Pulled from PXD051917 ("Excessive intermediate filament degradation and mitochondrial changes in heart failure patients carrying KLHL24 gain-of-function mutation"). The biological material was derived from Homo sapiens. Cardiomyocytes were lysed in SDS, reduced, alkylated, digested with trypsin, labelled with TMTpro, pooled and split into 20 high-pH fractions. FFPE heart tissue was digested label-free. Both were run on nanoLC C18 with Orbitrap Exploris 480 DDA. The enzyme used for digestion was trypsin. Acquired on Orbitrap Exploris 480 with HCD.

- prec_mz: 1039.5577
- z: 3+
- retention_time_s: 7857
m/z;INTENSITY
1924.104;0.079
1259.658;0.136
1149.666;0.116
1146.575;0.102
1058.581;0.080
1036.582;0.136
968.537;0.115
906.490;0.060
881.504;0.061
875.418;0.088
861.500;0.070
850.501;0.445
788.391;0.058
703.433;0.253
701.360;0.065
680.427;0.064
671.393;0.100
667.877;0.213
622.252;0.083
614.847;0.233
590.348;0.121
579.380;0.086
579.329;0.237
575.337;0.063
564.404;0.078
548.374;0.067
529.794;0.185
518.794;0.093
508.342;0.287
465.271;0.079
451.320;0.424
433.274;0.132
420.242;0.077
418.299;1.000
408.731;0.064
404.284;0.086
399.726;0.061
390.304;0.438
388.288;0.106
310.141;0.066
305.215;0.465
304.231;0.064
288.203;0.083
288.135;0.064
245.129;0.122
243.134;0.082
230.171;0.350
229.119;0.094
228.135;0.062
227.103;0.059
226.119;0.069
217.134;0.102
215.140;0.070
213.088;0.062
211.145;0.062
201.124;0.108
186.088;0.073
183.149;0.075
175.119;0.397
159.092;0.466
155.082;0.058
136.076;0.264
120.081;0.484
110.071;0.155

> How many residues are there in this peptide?
Its length is 23 residues.

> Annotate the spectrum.
451.320 [y1 +K(tmtpro)], 508.342 [y2 +G], 579.380 [y3 +A], 680.427 [y4 +T], 881.504 [y6 +SN], 968.537 [y7 +S], 420.242 [b1 +(tmtpro)-D], 590.348 [b3 +LG], 703.433 [b4 +I], 850.501 [b5 +F], 1036.582 [b6 +W], 1149.666 [b7 +L], 120.081 [Imm-F], 159.092 [Imm-W], 305.215 [whole tag]

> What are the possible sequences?
(tmtpro)-DLGIFWLNAAETWVDISSNTAGK(tmtpro), probability 99%

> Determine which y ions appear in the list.
y1, y2, y3, y4, y6 and y7.